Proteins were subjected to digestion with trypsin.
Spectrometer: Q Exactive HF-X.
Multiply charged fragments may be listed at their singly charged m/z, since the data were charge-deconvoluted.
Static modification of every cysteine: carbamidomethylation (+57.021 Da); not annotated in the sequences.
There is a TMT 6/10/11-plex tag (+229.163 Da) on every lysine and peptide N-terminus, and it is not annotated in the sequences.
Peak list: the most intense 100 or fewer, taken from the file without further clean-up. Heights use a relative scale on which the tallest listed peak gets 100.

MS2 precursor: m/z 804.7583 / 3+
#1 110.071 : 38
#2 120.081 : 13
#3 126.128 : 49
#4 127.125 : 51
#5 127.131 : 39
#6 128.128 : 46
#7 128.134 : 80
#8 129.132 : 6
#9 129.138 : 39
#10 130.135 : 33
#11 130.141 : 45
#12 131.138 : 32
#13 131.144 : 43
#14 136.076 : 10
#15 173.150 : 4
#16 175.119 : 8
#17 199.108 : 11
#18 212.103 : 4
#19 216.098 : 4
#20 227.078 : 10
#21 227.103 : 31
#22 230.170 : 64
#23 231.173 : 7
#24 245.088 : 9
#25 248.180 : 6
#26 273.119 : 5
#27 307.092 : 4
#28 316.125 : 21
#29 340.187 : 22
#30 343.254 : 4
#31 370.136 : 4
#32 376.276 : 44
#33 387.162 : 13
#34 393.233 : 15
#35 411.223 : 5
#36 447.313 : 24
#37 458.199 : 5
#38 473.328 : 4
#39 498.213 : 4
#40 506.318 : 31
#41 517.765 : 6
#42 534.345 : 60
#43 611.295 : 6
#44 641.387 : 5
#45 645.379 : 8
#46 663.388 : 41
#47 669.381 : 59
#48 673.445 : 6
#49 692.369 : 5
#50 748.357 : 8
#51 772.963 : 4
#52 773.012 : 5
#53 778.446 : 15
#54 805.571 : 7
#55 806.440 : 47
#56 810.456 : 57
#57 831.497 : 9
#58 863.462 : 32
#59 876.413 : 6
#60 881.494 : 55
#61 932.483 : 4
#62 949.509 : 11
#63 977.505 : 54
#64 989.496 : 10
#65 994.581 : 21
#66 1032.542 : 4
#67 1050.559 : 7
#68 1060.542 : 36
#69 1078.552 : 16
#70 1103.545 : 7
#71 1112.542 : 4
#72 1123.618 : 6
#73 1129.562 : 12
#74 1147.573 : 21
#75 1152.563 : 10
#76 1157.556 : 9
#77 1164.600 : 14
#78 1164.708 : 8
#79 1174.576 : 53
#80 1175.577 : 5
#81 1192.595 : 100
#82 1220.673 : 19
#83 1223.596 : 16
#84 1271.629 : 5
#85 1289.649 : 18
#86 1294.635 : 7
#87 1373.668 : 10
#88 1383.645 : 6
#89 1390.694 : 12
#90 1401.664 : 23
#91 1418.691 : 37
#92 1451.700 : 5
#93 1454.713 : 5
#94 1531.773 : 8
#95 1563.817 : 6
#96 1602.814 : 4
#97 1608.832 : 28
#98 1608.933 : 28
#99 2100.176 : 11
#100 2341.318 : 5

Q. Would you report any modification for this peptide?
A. None to report.

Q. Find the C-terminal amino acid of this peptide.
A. Residue: lysine (K).

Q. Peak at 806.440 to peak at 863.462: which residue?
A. The observed gap, 57.022, agrees with the residue mass of glycine (G), 57.021.

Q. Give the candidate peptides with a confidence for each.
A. YLYHGNTNPELAFESAK
How sure: 99%
Other contenders: n/a

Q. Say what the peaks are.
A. 110.071 is imm H, 120.081 is imm F, 126.128 is reporter ion, 127.125 is reporter ion, 127.131 is reporter ion, 128.128 is reporter ion, 128.134 is reporter ion, 129.132 is reporter ion, 129.138 is reporter ion, 130.135 is reporter ion, 130.141 is reporter ion, 131.138 is reporter ion, 131.144 is reporter ion, 136.076 is imm Y, 199.108 is int(PE-CO), 212.103 is int(NP), 216.098 is int(NT), 227.103 is int(PE), 230.170 is intact tag, 231.173 is intact tag isotope, 273.119 is int(GNT), 340.187 is int(PEL), 376.276 is y1, 387.162 is int(GNTN), 393.233 is b1, 411.223 is int(PELA), 447.313 is y2, 506.318 is b2, 534.345 is y3, 641.387 is a3, 645.379 is y4-H2O, 663.388 is y4, 669.381 is b3, 778.446 is a4, 806.440 is b4, 810.456 is y5, 863.462 is b5, 881.494 is y6, 949.509 is a6, 977.505 is b6, 994.581 is y7, 1050.559 is a7, 1060.542 is b7-H2O, 1078.552 is b7, 1123.618 is y8, 1164.600 is a8, 1174.576 is b8-H2O, 1175.577 is b8-H2O isotope, 1192.595 is b8, 1220.673 is y9, 1271.629 is b9-H2O, 1289.649 is b9, 1390.694 is a10, 1401.664 is b10-NH3, 1418.691 is b10, 1531.773 is b11, 1602.814 is b12

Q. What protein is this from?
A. Nuclear pore complex protein Nup205 (NUP205, Q92621), residues 902 to 918.

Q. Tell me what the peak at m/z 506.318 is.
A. Ion b2 is the peak at m/z 506.318: the first 2 residues (YL), charge 1+.

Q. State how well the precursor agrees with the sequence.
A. A theoretical m/z of 804.7582 puts the error at +0.2 ppm.